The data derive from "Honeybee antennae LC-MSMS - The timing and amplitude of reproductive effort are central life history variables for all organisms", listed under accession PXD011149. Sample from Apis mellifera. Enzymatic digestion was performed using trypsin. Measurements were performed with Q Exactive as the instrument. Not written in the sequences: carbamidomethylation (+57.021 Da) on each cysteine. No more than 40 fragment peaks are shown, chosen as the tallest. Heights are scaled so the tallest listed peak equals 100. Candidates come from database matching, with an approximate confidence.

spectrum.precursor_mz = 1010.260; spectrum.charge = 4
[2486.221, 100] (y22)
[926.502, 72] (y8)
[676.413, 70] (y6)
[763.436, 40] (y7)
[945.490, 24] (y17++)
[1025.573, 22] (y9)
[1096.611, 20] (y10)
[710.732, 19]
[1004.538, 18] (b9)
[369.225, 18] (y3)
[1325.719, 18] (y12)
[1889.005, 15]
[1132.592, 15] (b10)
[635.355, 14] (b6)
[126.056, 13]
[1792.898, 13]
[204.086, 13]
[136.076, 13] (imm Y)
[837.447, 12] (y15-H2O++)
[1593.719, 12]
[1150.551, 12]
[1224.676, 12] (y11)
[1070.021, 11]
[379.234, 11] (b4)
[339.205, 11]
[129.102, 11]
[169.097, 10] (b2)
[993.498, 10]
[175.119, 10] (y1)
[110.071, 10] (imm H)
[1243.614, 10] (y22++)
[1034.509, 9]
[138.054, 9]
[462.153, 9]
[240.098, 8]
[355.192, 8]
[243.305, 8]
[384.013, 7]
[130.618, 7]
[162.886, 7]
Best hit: PAPLQQQQIQYEQPAYQHPTQTHTQAVYSPPLPPR [90%]
Formula: C182H273N51O54
Theoretical neutral mass: 4037.0184 Da
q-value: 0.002
Precursor neutral mass: 4037.011 Da